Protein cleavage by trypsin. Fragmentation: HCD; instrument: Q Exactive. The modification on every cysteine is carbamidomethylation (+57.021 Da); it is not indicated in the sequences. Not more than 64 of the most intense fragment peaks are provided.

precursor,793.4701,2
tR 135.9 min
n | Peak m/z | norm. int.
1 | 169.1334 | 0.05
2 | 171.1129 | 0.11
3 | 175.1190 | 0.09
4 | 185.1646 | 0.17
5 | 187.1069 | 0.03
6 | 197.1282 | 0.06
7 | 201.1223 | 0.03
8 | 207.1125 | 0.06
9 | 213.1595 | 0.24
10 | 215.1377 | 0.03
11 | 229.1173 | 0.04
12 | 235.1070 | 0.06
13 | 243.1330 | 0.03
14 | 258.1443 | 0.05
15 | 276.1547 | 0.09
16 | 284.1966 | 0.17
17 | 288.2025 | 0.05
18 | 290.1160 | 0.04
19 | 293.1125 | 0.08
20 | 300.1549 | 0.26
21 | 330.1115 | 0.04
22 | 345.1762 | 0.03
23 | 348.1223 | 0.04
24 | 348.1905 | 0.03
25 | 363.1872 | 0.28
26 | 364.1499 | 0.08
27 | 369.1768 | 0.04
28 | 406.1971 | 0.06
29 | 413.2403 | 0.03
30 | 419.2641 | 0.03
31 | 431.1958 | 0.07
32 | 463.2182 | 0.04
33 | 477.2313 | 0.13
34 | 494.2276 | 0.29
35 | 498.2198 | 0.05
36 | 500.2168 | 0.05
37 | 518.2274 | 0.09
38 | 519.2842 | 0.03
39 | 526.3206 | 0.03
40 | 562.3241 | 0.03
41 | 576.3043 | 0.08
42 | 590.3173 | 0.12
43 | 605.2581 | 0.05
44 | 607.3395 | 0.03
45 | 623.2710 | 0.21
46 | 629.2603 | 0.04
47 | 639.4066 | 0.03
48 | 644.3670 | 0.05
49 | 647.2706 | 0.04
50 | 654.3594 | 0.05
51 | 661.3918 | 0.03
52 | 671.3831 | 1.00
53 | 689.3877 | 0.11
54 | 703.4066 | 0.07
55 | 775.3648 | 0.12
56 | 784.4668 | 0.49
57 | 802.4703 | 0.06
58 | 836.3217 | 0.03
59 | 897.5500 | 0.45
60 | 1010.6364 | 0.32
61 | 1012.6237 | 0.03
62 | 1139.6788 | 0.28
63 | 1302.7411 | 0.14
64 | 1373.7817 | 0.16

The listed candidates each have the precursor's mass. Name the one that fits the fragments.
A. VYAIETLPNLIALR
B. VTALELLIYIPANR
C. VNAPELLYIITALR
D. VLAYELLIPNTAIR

Candidate D, VLAYELLIPNTAIR.

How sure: almost certain, 99%
Ions assigned: 175.1190: y1, 185.1646: a2, 207.1125: int AY-CO, 213.1595: b2, 215.1377: int EL-CO, 235.1070: int AY, 243.1330: int EL, 284.1966: b3, 288.2025: y2, 293.1125: int YE, 348.1905: int LAY, 364.1499: int AYE, 406.1971: int YEL, 477.2313: int LAYE, 519.2842: int YELL, 576.3043: b5, 654.3594: y6-NH3, 661.3918: a6, 671.3831: y6, 689.3877: b6, 784.4668: y7, 802.4703: b7, 897.5500: y8, 1010.6364: y9, 1139.6788: y10, 1302.7411: y11, 1373.7817: y12